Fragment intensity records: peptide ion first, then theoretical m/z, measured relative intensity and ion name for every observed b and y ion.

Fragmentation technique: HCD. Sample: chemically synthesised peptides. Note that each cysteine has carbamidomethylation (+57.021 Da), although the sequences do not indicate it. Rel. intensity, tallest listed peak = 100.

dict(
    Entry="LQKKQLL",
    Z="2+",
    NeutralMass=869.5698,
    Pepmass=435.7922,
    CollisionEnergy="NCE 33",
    ions=[(132.102, 34, "y1"), (242.150, 45, "b2"), (245.186, 18, "y2"), (313.703, 10, "b5²⁺"), (315.221, 3, "y5²⁺"), (370.245, 67, "b3"), (373.245, 7, "y3"), (379.250, 34, "y6²⁺"), (498.340, 40, "b4"), (501.340, 29, "y4"), (626.398, 40, "b5"), (629.434, 100, "y5"), (739.482, 19, "b6"), (757.493, 24, "y6")]
)

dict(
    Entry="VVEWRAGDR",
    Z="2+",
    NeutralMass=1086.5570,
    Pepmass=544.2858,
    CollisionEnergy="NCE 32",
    ions=[(175.119, 80, "y1"), (199.144, 25, "b2"), (287.656, 1, "y5²⁺"), (328.187, 6, "b3"), (347.167, 5, "y3"), (380.696, 100, "y6²⁺"), (418.204, 19, "y4"), (445.217, 9, "y7²⁺"), (494.752, 11, "y8²⁺"), (514.266, 3, "b4"), (670.367, 8, "b5"), (889.427, 4, "y7"), (913.453, 67, "b8")]
)

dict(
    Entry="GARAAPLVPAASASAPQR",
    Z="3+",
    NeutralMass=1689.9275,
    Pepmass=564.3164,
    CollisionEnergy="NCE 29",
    ions=[(175.119, 3, "y1"), (262.651, 3, "b6²⁺"), (319.193, 4, "b7²⁺"), (368.727, 9, "b8²⁺"), (400.230, 12, "y3"), (417.253, 9, "b9²⁺"), (427.241, 2, "b5"), (452.772, 4, "b10²⁺"), (471.267, 9, "y4"), (478.251, 68, "y10²⁺"), (488.290, 3, "b11²⁺"), (527.786, 2, "y11²⁺"), (531.806, 1, "b12²⁺"), (558.299, 31, "y5"), (629.337, 14, "y6"), (637.378, 33, "b7"), (716.369, 29, "y7"), (736.446, 100, "b8"), (787.406, 25, "y8"), (858.443, 12, "y9"), (904.536, 2, "b10"), (955.496, 26, "y10"), (975.573, 2, "b11")]
)

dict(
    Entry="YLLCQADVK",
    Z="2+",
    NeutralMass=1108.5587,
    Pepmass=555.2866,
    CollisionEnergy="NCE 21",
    ions=[(147.113, 11, "y1"), (246.181, 19, "y2"), (277.155, 77, "b2"), (361.208, 6, "y3"), (390.239, 14, "b3"), (417.213, 23, "y7²⁺"), (432.245, 8, "y4"), (473.755, 7, "y8²⁺"), (550.269, 6, "b4"), (560.304, 19, "y5"), (720.334, 47, "y6"), (833.419, 100, "y7"), (864.392, 14, "b7"), (946.503, 10, "y8"), (963.460, 6, "b8")]
)

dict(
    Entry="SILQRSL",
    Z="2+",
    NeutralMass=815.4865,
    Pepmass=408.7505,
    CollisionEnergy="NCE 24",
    ions=[(132.102, 3, "y1"), (201.123, 27, "b2"), (219.134, 1, "y2"), (308.692, 17, "y5²⁺"), (314.207, 3, "b3"), (365.235, 1, "y6²⁺"), (375.235, 4, "y3"), (503.294, 23, "y4"), (616.378, 100, "y5"), (685.399, 2, "b6")]
)

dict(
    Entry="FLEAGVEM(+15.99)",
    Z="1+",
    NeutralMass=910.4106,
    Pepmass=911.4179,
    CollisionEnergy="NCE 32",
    ions=[(166.053, 69, "y1"), (261.160, 69, "b2"), (295.096, 100, "y2"), (390.202, 48, "b3"), (394.164, 16, "y3"), (451.186, 23, "y4"), (461.239, 13, "b4"), (518.261, 34, "b5"), (522.223, 26, "y5"), (617.329, 16, "b6"), (651.265, 5, "y6"), (746.372, 5, "b7")]
)

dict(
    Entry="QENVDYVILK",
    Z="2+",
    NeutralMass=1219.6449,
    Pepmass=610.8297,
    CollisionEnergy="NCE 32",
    ions=[(147.113, 54, "y1"), (258.108, 16, "b2"), (260.197, 66, "y2"), (372.151, 5, "b3"), (373.281, 42, "y3"), (472.349, 23, "y4"), (635.413, 32, "y5"), (750.440, 100, "y6"), (849.508, 21, "y7"), (963.551, 39, "y8"), (1092.594, 7, "y9")]
)

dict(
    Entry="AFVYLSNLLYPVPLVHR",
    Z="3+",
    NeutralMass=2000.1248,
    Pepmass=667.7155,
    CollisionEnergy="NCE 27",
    ions=[(175.119, 3, "y1"), (219.113, 59, "b2"), (311.195, 16, "y5²⁺"), (312.178, 4, "y2"), (318.181, 23, "b3"), (409.256, 13, "y7²⁺"), (411.246, 4, "y3"), (481.245, 5, "b4"), (490.787, 12, "y8²⁺"), (524.330, 2, "y4"), (594.329, 4, "b5"), (603.872, 1, "y10²⁺"), (621.383, 56, "y5"), (660.893, 2, "y11²⁺"), (681.361, 1, "b6"), (704.409, 18, "y12²⁺"), (720.452, 4, "y6"), (760.951, 13, "y13²⁺"), (795.404, 3, "b7"), (817.504, 100, "y7"), (842.483, 31, "y14²⁺"), (892.017, 21, "y15²⁺"), (908.488, 10, "b8"), (980.568, 37, "y8"), (1021.572, 6, "b9"), (1093.652, 13, "y9"), (1184.635, 2, "b10"), (1206.736, 1, "y10"), (1407.811, 2, "y12")]
)